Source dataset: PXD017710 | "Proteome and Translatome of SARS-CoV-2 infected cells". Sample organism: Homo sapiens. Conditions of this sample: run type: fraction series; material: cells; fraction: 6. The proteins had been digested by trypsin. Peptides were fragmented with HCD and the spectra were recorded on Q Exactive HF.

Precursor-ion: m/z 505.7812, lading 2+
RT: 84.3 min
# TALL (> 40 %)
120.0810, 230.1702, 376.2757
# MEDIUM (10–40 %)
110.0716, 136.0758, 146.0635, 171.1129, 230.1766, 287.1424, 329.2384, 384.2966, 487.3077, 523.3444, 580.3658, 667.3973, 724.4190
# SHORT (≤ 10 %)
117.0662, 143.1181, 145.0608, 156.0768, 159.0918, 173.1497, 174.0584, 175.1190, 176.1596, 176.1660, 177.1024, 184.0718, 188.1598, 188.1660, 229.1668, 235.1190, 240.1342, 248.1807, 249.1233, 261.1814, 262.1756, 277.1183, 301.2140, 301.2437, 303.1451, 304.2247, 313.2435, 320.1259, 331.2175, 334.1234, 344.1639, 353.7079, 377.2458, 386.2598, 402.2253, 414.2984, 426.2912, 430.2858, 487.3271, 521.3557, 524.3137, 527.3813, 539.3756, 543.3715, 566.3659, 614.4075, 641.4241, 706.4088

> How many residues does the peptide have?
It contains 7 residues.

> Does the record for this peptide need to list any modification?
Yep: acetylation on the N-terminus and a TMT 6/10/11-plex tag on K7.

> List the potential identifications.
  (ac)-MLGSGFK(tmt) - 99%

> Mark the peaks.
- 117.07: int. GS-CO
- 120.08: imm. F
- 143.12: int. LG-CO
- 145.06: int. GS
- 146.06: a1
- 171.11: int. LG
- 174.06: b1
- 230.17: cleaved tag
- 287.14: b2
- 344.16: b3
- 353.71: y5-H2O++
- 376.28: y1
- 523.34: y2
- 580.37: y3
- 667.40: y4
- 706.41: y5-H2O
- 724.42: y5